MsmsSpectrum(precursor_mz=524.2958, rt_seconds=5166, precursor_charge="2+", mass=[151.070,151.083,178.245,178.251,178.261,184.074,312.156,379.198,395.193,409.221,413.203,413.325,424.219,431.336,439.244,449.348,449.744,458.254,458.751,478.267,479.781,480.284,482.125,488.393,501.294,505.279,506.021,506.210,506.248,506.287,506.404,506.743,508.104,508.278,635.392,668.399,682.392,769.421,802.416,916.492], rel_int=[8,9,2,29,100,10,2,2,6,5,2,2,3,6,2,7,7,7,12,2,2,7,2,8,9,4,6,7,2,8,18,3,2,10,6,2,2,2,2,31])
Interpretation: [Gln->pyro-Glu]-QLSTIRSFL
Match probability: 99%
Chemical formula: C48H78N12O14
Monoisotopic mass: 1046.5760 Da
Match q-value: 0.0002
Source protein: Eukaryotic translation initiation factor 3 subunit L (EIF3L, Q9Y262)
Fragment assignments: 916.49 = b8, 458.75 = b8(2+), 508.28 = b5-H2O, 449.74 = b8-H2O(2+), 395.19 = b4-H2O, 635.39 = y5, 505.28 = y4-NH3, 769.42 = b7, 682.39 = b6, 312.16 = b3, 413.20 = b4

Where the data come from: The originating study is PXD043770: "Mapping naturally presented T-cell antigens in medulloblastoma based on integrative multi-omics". Species: Homo sapiens. Sample conditions: material: brain tumor tissue; clinical group: medulloblastoma; extract: HLA class I immunoprecipitation (W6/32). No digest: the peptides were measured without adding a protease. Which instrument and fragmentation? Orbitrap Fusion Lumos and CID.